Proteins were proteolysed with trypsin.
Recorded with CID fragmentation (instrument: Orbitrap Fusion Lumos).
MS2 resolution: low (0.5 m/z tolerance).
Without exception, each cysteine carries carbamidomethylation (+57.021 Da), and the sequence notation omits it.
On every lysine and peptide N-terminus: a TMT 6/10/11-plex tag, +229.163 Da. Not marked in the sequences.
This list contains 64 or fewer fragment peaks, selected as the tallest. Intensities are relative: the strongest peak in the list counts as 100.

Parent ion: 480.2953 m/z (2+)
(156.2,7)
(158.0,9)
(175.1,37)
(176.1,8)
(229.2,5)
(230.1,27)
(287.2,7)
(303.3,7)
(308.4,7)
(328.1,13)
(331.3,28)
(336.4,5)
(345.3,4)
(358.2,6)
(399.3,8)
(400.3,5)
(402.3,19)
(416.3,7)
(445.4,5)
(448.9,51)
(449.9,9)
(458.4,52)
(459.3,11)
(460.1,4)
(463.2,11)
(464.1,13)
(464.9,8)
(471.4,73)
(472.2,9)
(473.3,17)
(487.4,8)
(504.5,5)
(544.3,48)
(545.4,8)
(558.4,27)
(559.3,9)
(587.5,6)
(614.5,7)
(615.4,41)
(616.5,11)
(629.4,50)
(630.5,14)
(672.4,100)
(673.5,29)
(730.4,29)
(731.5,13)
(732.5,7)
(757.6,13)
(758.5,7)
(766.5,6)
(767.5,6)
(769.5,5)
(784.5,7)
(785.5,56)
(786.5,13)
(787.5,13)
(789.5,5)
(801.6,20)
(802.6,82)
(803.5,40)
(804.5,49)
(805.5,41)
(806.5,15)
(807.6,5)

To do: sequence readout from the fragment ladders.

Given a precursor m/z of 480.2953 and a charge of 2+, the neutral mass equals 958.576 Da.

The y series goes from the C-terminus, and its starting value is water plus a proton (19.018):
y1 175.1: +156.1 = R
y3 345.3: +170.2 = a gap that may be A + V, or G + L/I (this step gives no order)
y4 416.3: +71.0 = A
y5 487.4: +71.1 = A
y6 558.4: +71.0 = A
y7 629.4: +71.0 = A
From the final y ion to the full peptide (MH+): 330.2 = T with the terminal +229.16

b-ion series, N-terminus onward, starting at 1.007 (a proton):
b1 331.3: +330.3 = T with the terminal +229.16
b2 402.3: +71.0 = A
b3 473.3: +71.0 = A
b4 544.3: +71.0 = A
b5 615.4: +71.1 = A
b6 672.4: +57.0 = G
b7 785.5: +113.1 = L/I
Interval from the last b ion to the full peptide (MH+ less H2O): 156.1 = R

With a calculated mass of 958.576 Da, TAAAAGIR is the matched peptide. Caveat: nothing in these steps tells L from I.

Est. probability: 0.99
Annotation: 175.1 is y1 | 345.3 is y3 | 416.3 is y4 | 487.4 is y5 | 558.4 is y6 | 629.4 is y7 | 331.3 is b1 | 402.3 is b2 | 473.3 is b3 | 544.3 is b4 | 615.4 is b5 | 672.4 is b6 | 785.5 is b7 | 158.0 is y1-NH3 | 399.3 is y4-NH3 | 767.5 is b7-H2O | 303.3 is a1 | 445.4 is a3 | 587.5 is a5 | 471.4 is precursor-H2O^2+ | 545.4 is b4 13C | 559.3 is y6 13C | 616.5 is b5 13C | 630.5 is y7 13C | 673.5 is b6 13C | 786.5 is b7 13C